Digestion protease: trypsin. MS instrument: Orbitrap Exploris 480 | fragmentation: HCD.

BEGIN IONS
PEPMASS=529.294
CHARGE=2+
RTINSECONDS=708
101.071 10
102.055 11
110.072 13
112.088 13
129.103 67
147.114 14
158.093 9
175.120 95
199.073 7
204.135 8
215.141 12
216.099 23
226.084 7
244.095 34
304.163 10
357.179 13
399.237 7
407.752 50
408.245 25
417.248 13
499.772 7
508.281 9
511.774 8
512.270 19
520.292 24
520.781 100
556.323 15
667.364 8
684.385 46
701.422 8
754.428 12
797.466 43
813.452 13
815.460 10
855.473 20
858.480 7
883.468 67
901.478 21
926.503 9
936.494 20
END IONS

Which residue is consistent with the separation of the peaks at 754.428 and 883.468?
Gap: 129.040 | Match: glutamate (E) | Residue mass: 129.043

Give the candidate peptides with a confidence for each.
NELQRLER
Match confidence: strong

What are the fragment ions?
p-NH3++ 520.781, y1+ 175.120, b7+ 883.468, y6++ 407.752, y5-NH3+ 684.385, y6-NH3+ 797.466, b2+ 244.095, p-H2O++ 520.292, a2+ 216.099, a7+ 855.473, y4-NH3+ 556.323, y3+ 417.248, b3+ 357.179, R-NH3 immonium 112.088, b6+ 754.428, E immonium 102.055, Q immonium 101.071, y2+ 304.163, y1-NH3+ 158.093, y7-NH3+ 926.503, b2-H2O+ 226.084, y3-H2O+ 399.237

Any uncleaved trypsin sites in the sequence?
1 skipped, after R5.

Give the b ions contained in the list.
b2, b3, b6 and b7.